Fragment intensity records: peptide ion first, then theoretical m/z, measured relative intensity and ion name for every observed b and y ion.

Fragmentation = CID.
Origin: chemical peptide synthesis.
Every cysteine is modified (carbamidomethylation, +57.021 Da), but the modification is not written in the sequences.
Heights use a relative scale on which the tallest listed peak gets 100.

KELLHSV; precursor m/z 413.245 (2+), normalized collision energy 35
<pre>
205.118 = 34% y2
228.134 = 2% y4^2+
242.660 = 2% b4^2+
258.145 = 4% b2
284.676 = 1% y5^2+
311.190 = 26% b5^2+
342.177 = 19% y3
349.198 = 1% y6^2+
354.706 = 100% b6^2+
371.229 = 6% b3
455.261 = 6% y4
484.313 = 11% b4
568.345 = 25% y5
621.372 = 51% b5
697.388 = 53% y6
708.404 = 6% b6
</pre>

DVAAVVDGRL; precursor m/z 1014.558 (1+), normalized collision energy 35
<pre>
345.224 = 42% y3
357.177 = 5% b4
456.245 = 7% b5
460.251 = 2% y4
555.314 = 1% b6
658.388 = 2% y6
670.341 = 1% b7
729.425 = 3% y7
800.462 = 4% y8
883.463 = 22% b9
899.531 = 100% y9
</pre>

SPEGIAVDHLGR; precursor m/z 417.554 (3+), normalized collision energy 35
<pre>
185.092 = 25% b2
232.140 = 7% y2
241.645 = 16% y4^2+
299.159 = 16% y5^2+
314.135 = 14% b3
345.224 = 16% y3
348.693 = 25% y6^2+
371.156 = 5% b4
384.212 = 39% y7^2+
440.754 = 11% y8^2+
453.719 = 7% b9^2+
469.264 = 100% y9^2+
482.283 = 9% y4
484.240 = 5% b5
533.786 = 84% y10^2+
555.277 = 5% b6
582.312 = 16% y11^2+
597.310 = 14% y5
696.379 = 5% y6
767.416 = 7% y7
769.373 = 2% b8
</pre>